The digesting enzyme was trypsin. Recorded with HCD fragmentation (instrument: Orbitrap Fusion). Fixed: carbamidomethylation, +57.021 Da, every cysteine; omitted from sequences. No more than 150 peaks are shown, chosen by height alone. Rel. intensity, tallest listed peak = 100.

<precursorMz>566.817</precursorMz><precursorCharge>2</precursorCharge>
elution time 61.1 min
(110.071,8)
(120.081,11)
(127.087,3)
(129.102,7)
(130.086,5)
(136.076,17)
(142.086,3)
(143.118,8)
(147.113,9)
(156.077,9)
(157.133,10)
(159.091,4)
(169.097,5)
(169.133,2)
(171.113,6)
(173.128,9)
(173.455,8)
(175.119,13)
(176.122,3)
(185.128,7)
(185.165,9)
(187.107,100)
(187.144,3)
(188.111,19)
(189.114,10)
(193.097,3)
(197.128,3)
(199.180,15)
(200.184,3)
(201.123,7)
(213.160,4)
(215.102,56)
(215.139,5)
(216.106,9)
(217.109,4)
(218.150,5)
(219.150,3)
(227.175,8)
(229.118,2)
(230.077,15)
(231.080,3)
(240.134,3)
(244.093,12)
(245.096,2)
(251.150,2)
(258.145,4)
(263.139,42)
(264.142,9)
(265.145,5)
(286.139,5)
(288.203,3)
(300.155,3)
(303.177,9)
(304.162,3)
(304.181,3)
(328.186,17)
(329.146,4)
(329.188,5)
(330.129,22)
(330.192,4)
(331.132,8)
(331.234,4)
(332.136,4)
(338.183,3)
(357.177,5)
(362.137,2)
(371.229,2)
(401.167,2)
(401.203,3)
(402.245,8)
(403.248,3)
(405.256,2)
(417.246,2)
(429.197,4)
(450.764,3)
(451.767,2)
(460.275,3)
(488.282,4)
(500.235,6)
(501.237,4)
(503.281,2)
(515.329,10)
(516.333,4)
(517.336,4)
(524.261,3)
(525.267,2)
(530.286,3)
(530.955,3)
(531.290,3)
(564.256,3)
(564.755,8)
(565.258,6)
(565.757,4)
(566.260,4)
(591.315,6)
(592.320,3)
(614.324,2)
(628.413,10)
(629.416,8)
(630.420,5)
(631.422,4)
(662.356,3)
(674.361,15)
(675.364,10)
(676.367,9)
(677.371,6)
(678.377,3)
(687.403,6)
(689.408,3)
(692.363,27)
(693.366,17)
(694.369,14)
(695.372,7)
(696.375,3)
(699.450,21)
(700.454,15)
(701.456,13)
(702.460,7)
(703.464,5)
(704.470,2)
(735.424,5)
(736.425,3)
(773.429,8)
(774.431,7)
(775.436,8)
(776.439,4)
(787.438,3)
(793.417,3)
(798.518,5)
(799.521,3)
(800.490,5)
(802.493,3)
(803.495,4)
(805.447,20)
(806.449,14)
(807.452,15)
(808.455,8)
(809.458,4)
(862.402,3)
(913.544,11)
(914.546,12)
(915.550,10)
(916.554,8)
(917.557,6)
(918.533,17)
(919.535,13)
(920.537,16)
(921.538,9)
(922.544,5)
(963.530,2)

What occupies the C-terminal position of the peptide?
Lysine, written K.

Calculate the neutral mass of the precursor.
A neutral mass of 1131.619 Da follows from (m/z − 1.00728) × 2.

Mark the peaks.
| m/z | ion |
|---|---|
| 129.102 | y1-H2O |
| 130.086 | y1-NH3 |
| 147.113 | y1 |
| 187.107 | a2 |
| 188.111 | a2 M+1 |
| 201.123 | y2-NH3 |
| 215.102 | b2 |
| 216.106 | b2 M+1 |
| 218.150 | y2 |
| 328.186 | b3 |
| 329.188 | b3 M+1 |
| 331.234 | y3 |
| 362.137 | internal-TME |
| 450.764 | y8-H2O 2+ |
| 460.275 | y4 |
| 591.315 | y5 |
| 592.320 | y5 M+1 |
| 692.363 | y6 |
| 693.366 | y6 M+1 |
| 694.369 | y6 M+2 |
| 695.372 | y6 M+3 |
| 787.438 | y7-H2O |
| 805.447 | y7 |
| 806.449 | y7 M+1 |
| 918.533 | y8 |
| 919.535 | y8 M+1 |

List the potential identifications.
DVLLTMELAK (prob. 99%)

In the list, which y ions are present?
y1, y2, y3, y4, y5, y6, y7 and y8.